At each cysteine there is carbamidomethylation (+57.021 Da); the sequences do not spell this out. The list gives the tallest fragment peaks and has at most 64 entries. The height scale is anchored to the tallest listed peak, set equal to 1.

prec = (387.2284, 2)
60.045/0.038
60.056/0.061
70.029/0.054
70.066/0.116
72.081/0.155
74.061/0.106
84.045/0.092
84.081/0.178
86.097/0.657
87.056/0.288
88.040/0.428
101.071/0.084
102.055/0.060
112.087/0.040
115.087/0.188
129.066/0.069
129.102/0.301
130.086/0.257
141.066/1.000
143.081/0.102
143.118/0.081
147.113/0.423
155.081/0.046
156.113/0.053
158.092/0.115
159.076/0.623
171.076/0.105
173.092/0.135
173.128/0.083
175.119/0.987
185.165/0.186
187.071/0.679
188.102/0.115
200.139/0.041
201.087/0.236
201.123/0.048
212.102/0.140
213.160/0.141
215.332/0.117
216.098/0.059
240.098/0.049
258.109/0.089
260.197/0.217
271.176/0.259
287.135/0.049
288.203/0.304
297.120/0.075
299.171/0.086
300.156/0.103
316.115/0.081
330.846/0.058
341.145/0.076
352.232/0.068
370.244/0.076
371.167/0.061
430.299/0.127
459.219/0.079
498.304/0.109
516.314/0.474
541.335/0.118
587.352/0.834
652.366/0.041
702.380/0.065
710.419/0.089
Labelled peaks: 147.113 y_1, 260.197 y_2, 430.299 y_4, 216.098 b_2, 129.102 y_1-18, 130.086 y_1-17, 541.335 y_5-17, 271.176 y_5-17^2+, 87.056 a_1, 188.102 a_2, 287.135 internal TQG, 299.171 internal QGI, 74.061 immonium T, 84.045 immonium Q-17, 84.081 immonium K-17, 86.097 immonium L/I, 101.071 immonium Q
Shortlist:
  NTQGILK: more likely than not, 70%
Precursor neutral mass: 772.442 Da

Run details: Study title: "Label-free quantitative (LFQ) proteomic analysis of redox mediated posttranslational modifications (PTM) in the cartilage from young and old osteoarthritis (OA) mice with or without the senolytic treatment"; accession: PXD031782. Organism: Mus musculus. Recorded for this sample: strain: C57BL/6; material: knee joint cartilage; health: osteoarthritis (anterior cruciate ligament transection). Proteins were proteolysed with trypsin. Mass spectrometer used: Q Exactive HF.